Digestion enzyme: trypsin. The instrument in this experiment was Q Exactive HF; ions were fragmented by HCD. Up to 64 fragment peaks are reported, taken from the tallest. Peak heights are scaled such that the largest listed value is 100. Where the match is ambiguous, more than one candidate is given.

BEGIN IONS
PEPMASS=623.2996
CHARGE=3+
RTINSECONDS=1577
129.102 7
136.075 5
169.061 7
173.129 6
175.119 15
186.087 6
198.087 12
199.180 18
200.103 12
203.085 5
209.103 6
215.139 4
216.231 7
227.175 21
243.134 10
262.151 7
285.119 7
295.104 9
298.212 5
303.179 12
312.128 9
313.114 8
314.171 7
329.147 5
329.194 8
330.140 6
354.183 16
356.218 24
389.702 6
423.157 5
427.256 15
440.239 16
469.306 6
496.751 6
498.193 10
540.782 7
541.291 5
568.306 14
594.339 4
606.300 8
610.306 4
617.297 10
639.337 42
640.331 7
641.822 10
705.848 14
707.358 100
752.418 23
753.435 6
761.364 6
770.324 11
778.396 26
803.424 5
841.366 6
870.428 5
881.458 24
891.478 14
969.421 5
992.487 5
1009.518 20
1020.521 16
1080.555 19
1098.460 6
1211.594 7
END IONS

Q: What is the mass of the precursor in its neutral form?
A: 1866.877 Da, i.e. (m/z − 1.00728) × 3.

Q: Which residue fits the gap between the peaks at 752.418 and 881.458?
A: The distance between the peaks is 129.040, which fits the residue mass of glutamate (E), 129.043.

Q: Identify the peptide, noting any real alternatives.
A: QGGSQGAAMAQEIAQHQR [confident, 99%]

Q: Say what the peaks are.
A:
y1 175.119
y2 303.179
y3 440.239
y5 639.337
y6 752.418
y7 881.458
y8 1009.518
y9 1080.555
y9(2+) 540.782
y10 1211.594
y10(2+) 606.300
y11(2+) 641.822
y13(2+) 705.848
b2 186.087
b4 330.140
y8-17 992.487
y8-17(2+) 496.751
y14-17(2+) 761.364
b2-17 169.061
b4-18 312.128
b4-17 313.114
b6-17 498.193
b9-18 770.324
b10-18 841.366
b11-18 969.421
b12-18 1098.460
prec-18(3+) 617.297
int AQ 200.103
int AM 203.085
int EI-28 215.139
int EI 243.134
int EIA 314.171
int AQE 329.147
Another precursor seems to contribute: LLELAPGSHPGR [z=2] - b2 227.175, y3 329.194, b3 356.218, y6 610.306, y7 707.358, y8 778.396, y9 891.478, y10 1020.521